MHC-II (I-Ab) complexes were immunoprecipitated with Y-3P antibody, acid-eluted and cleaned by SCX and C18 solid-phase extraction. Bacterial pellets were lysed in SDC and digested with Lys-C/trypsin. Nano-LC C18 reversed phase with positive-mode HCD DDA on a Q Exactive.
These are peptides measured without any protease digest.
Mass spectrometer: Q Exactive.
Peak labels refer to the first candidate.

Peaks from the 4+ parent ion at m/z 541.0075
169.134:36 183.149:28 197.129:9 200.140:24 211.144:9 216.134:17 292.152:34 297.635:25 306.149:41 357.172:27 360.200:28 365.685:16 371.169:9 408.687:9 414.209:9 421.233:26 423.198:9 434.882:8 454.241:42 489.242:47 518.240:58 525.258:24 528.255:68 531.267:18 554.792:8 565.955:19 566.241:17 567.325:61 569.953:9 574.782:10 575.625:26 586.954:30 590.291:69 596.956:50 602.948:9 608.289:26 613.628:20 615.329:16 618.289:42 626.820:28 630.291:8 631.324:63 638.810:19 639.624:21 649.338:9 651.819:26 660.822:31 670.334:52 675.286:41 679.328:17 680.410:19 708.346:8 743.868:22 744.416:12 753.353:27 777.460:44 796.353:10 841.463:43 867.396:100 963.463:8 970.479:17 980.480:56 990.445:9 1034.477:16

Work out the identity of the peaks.
y3 (360.20); y4 (489.24); y5 (590.29); y6 (753.35); y7 (867.40); y8 (980.48); y9 2+ (554.79); y11 2+ (626.82); y12 2+ (670.33); y13 2+ (743.87); b4 (414.21); b5 (528.26); b6 (675.29); b12-H2O 2+ (638.81)

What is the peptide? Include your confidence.
AARDNM[+15.9949]FSGSKINYTENRA
Confidence in the match: high, 99%

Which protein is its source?
Glucose-6-phosphate isomerase (Gpi, P06745, Mus musculus), residues 79 to 97.

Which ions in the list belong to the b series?
b4, b5 and b6.

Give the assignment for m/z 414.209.
The peak at m/z 414.209 is the ion b4, which here means the first 4 residues (AARD), charge 1+.

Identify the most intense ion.
m/z 867.396 = y7; the last 7 residues (NYTENRA), charge 1+.